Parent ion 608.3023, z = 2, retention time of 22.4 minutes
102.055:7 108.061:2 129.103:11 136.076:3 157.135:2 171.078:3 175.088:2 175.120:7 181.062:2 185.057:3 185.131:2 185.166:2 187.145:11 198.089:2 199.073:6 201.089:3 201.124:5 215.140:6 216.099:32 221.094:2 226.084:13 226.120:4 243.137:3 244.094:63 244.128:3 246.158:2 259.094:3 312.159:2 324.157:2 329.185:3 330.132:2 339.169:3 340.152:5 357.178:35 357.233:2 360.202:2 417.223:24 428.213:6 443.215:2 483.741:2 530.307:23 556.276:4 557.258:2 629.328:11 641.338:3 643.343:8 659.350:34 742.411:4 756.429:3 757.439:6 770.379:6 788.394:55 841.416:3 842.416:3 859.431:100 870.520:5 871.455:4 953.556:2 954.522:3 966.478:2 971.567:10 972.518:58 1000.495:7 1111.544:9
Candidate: NELAEELGNAR
Match confidence: 90%
Chemical formula: C49H82N16O20
Theoretical neutral mass: 1214.5891 Da
Share of listed intensity explained: 77%
Bond coverage: 9 of 10
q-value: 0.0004
Protein match: 2-oxoglutarate ferredoxin oxidoreductase subunit gamma (SAMN02745219_02232, A0A1M6I7J1)
Position in protein: 115-125
Peak assignments:
- imm E, 102.055
- int(LA-CO), 157.135
- y1, 175.120
- int(LA), 185.131
- int(AE), 201.089
- int(EL-CO), 215.140
- a2, 216.099
- b2-H2O, 226.084
- int(EL), 243.137
- b2, 244.094
- y2, 246.158
- int(EE), 259.094
- a3, 329.185
- int(AEE), 330.132
- b3-H2O, 339.169
- b3-NH3, 340.152
- b3, 357.178
- y3, 360.202
- y4, 417.223
- b4, 428.213
- int(ELAE), 443.215
- y5, 530.307
- b5, 557.258
- y6-H2O, 641.338
- y6, 659.350
- y7-H2O, 770.379
- y7, 788.394
- y8-H2O, 841.416
- y8, 859.431
- y9, 972.518

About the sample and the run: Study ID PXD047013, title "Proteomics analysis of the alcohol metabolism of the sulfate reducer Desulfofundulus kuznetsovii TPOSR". The origin of the sample is Desulfofundulus sp. TPOSR. Conditions of this sample: strain: TPOSR (DSM 110707); genome: GCF_011393055.1; material: cells; time: mid-exponential phase. Protease used: trypsin. Instrument: Orbitrap Exploris 480 (fragmentation by HCD).